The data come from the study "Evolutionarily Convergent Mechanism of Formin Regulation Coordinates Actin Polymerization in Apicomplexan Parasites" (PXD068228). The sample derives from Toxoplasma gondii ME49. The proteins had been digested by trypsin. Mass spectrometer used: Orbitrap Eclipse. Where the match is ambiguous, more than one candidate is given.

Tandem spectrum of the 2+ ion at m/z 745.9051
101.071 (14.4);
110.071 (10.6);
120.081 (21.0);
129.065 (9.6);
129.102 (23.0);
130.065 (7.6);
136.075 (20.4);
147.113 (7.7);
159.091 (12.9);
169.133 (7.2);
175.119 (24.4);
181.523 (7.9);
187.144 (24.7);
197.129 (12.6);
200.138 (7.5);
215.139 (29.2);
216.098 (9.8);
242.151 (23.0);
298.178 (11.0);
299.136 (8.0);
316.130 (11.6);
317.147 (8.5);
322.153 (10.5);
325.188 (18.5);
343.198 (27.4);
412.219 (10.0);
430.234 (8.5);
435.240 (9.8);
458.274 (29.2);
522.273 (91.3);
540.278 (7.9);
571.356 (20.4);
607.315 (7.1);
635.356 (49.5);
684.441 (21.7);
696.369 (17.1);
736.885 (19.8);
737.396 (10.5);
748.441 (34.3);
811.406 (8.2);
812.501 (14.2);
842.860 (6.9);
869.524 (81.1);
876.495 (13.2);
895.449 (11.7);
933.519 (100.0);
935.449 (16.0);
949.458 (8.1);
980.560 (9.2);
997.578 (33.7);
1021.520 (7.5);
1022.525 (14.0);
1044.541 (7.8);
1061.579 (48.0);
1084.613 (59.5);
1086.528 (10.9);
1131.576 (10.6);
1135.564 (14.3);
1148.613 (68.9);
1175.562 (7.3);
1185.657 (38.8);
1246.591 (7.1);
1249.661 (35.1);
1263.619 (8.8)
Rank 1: GALTSQGQLISLM[Oxidation]R (almost certain)
Molecular formula: C62H111N19O21S
Calculated mass: 1489.7923 Da
Mass error: +2.3 ppm
Backbone bonds with an ion: 12 of 13
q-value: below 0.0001
Species: Toxoplasma gondii
Measured neutral mass: 1489.796 Da
Order taken from the database: G1-A2
Ions assigned:
175.12: y1
322.15: y2
435.24: y3
522.27: y4
635.36: y5
748.44: y6
876.50: y7
933.52: y8
1061.58: y9
1148.61: y10
1249.66: y11
129.07: b2
242.15: b3
343.20: b4
430.23: b5
458.27: y4-CH4SO
571.36: y5-CH4SO
684.44: y6-CH4SO
812.50: y7-CH4SO
869.52: y8-CH4SO
997.58: y9-CH4SO
1084.61: y10-CH4SO
1131.58: y10-NH3
1185.66: y11-CH4SO
325.19: b4-H2O
412.22: b5-H2O
540.28: b6-H2O
101.07: a2
737.40: parent-NH3^2
187.14: int. LT-CO
197.13: int. LT-H2O
215.14: int. LT
216.10: int. SQ
299.14: int. TSQ-H2O
317.15: int. TSQ